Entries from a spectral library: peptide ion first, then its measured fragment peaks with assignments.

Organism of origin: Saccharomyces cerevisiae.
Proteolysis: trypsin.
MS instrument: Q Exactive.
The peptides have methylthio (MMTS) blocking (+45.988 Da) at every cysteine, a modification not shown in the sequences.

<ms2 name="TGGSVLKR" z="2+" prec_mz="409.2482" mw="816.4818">
<MZ>74.061 187.144 358.723 659.416 175.119 159.076 716.439 416.297 86.097 72.081 131.081 101.071 330.213 84.081 129.102 515.365 147.113 84.045 586.321 216.097 303.213 602.399 446.260 110.071 130.086 215.138 545.331 70.066 400.241 143.118 285.118 145.060 117.066 343.232 457.278 301.702 568.304 258.144 276.153 699.404 198.087 349.717 394.209 615.361 99.055 226.118 171.112 255.108 115.050 60.045 252.108 308.187 120.081 102.055 87.056 384.185 136.075 115.087 197.128 328.191 69.045 202.082 321.207 157.060</MZ>
<abundance>100 70 64 59 55 55 51 45 38 38 35 33 32 31 30 27 25 22 20 19 18 18 16 16 15 15 14 13 13 12 12 12 11 11 11 10 10 10 9 9 9 9 9 8 8 8 8 7 5 5 5 4 4 4 4 4 4 4 4 4 3 3 3 3</abundance>
<annotation>"a1" "" "y7^2+" "y6" "y1" "b2" "y7" "y3" "immonium L/I" "immonium V" "a2" "" "y6^2+" "immonium K-NH3" "" "y4" "" "" "" "b3" "y2" "y5" "" "" "" "" "" "" "precursor-H2O^2+" "" "b4-H2O" "internal GS" "internal GS-CO" "" "" "y5^2+" "" "" "" "" "b3-H2O" "y7-H2O^2+" "" "" "" "" "" "" "internal GG" "immonium S" "" "" "" "" "internal GG-CO" "b5-H2O" "" "" "" "" "" "internal GGS" "y6-H2O^2+" ""</annotation>
</ms2>
How sure: very high, 99%

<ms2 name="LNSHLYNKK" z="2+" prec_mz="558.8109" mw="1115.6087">
<MZ>129.102 84.081 86.097 147.112 389.252 243.145 275.207 874.468 130.086 413.250 97.485 501.307 228.134 889.493 187.144 110.071 460.237 452.226 665.400 921.419 552.313 175.119 226.118 186.123 285.155 541.346 315.167 314.185 233.561</MZ>
<abundance>100 31 29 25 20 19 17 16 12 7 7 7 6 6 6 6 6 5 5 5 5 5 5 5 4 4 4 4 4</abundance>
<annotation>"y1-H2O" "immonium K-NH3" "immonium L/I" "y1" "y3" "" "y2" "" "y1-NH3" "" "" "" "b2" "y7" "" "immonium H" "" "b4" "y5" "" "y4" "" "" "" "" "" "b3" "" ""</annotation>
</ms2>
How sure: very high, 99%

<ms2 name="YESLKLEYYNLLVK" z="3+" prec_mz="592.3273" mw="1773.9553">
<MZ>136.075 129.102 265.118 293.112 147.112 173.128 1154.648 202.086 1041.563 912.520 246.182 641.874 749.453 242.185 586.387 130.086 885.482 198.990 616.325 187.144 136.065 442.305 220.095 355.068 359.263 147.044 315.600 201.124 299.913 173.091</MZ>
<abundance>100 41 34 14 13 12 11 10 10 9 9 5 5 5 5 4 4 4 4 4 4 3 3 3 3 3 3 3 3 3</abundance>
<annotation>"immonium Y" "y1-H2O" "a2" "b2" "y1" "internal SL-CO" "y9" "" "y8" "y7" "y2" "y10^2+" "y6" "internal LK" "y5" "y1-NH3" "" "" "" "" "" "internal SLKL" "" "" "y3" "" "" "internal SL" "" ""</annotation>
</ms2>
How sure: very high, 99%

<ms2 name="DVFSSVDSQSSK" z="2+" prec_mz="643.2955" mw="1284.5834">
<MZ>187.107 120.081 924.428 837.387 215.102 1071.497 651.291 536.267 750.354 129.102 110.071 241.081 204.134 473.222 136.075 925.416 147.113 321.176 455.212 207.112 431.234 235.107 326.173 944.460 169.096 297.119 1026.558 730.372 102.055 1073.791 598.216 101.071 175.119 334.174 336.883 234.143</MZ>
<abundance>100 89 52 43 40 35 33 27 24 23 20 18 17 17 16 16 14 9 8 8 8 8 8 7 6 6 6 6 6 6 5 5 5 5 5 5</abundance>
<annotation>"a2" "immonium F" "y9" "y8" "b2" "y10" "y6" "y5" "y7" "y1-H2O" "" "" "" "" "" "" "y1" "y3" "" "internal FS-CO" "" "internal FS" "" "" "" "" "" "" "" "" "" "immonium Q" "" "a3" "" "y2"</annotation>
</ms2>
How sure: high, 90%

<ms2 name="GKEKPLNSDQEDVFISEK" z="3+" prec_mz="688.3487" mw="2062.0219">
<MZ>958.557 320.160 170.059 594.296 363.185 472.276 623.338 837.435 175.118 822.405 147.112 180.101 1057.611 157.097 915.454 240.134 246.180 315.165 186.124 485.255 235.144 610.846 1114.465 722.409 476.265 694.367 470.777 693.366</MZ>
<abundance>100 71 55 36 33 32 32 30 26 16 15 14 14 13 13 12 11 11 11 10 10 10 10 9 9 9 9 9</abundance>
<annotation>"" "" "" "" "y3" "" "y5" "y7" "" "" "y1" "" "" "" "" "" "" "b3" "b2" "b9^2+" "" "" "" "y6" "y4" "" "" ""</annotation>
</ms2>
How sure: very high, 99%